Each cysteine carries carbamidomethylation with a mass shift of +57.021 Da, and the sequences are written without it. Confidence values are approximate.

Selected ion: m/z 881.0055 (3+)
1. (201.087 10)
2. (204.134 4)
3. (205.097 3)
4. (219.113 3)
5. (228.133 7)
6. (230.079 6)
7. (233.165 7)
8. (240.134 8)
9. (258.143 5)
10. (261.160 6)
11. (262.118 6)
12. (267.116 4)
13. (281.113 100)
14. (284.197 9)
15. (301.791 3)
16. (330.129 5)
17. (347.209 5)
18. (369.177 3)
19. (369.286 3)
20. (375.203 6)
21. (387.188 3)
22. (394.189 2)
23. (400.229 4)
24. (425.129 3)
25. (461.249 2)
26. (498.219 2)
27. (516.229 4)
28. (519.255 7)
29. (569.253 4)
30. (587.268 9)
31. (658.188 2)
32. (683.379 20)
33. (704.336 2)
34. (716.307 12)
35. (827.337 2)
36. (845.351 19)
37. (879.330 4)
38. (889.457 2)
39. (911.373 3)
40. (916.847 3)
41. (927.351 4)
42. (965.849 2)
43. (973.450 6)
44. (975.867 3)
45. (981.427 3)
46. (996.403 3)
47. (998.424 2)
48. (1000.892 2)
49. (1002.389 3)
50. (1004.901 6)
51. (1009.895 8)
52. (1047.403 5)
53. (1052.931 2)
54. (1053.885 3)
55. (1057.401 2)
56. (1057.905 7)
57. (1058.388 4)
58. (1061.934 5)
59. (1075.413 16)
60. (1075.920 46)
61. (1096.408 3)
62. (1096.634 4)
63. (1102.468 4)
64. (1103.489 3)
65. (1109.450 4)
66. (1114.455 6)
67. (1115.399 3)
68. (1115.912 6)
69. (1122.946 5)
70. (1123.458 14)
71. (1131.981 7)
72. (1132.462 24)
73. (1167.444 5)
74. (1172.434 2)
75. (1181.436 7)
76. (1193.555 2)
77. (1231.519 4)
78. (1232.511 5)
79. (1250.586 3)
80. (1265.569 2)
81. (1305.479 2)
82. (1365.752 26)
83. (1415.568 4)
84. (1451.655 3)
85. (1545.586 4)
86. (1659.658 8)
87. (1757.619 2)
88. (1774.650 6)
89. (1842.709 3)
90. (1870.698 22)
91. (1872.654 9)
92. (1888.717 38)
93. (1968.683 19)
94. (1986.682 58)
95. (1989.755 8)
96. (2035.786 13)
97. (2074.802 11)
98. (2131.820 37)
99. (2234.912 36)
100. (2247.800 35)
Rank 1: AEEKEEEKEES(ph)DEDDGGFGGLFD
Conf.: good
PTMs: phosphorylation on S11
Explained intensity: 50%
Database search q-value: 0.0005
Protein match: 60S acidic ribosomal protein P0 (SMACR_00356, A0A8S8ZQ76)
Species: Sordaria macrospora
Fragment ions: 201.087 [b2], 205.097 [int. GF], 228.133 [int. GGL], 233.165 [int. LF-CO], 240.134 [int. EK-H2O], 258.143 [int. EK], 261.160 [int. LF], 262.118 [int. GGF], 281.113 [y2], 330.129 [b3], 369.177 [int. EEK-H2O], 375.203 [int. FGGL], 387.188 [int. EEK], 516.229 [int. EEKE], 569.253 [b5-H2O], 587.268 [b5], 716.307 [b6], 827.337 [b7-H2O], 845.351 [b7], 973.450 [b8], 1058.388 [b18-H2O(2+)], 1075.413 [b20-H3PO4(2+)], 1115.399 [b20-H2O(2+)], 1172.434 [b21-NH3(2+)], 1231.519 [b10], 1232.511 [b10 isotope], 1415.568 [b12-H3PO4], 1659.658 [b14-H3PO4], 1757.619 [b14], 1774.650 [b15-H3PO4], 1872.654 [b15], 1888.717 [b17-H3PO4], 1968.683 [b17-H2O], 1986.682 [b17], 2035.786 [b18-H3PO4], 2247.800 [b20]

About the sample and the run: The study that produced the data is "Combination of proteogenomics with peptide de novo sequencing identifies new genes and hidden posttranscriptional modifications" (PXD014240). Sample source (organism): Sordaria macrospora. The proteins were cleaved with trypsin.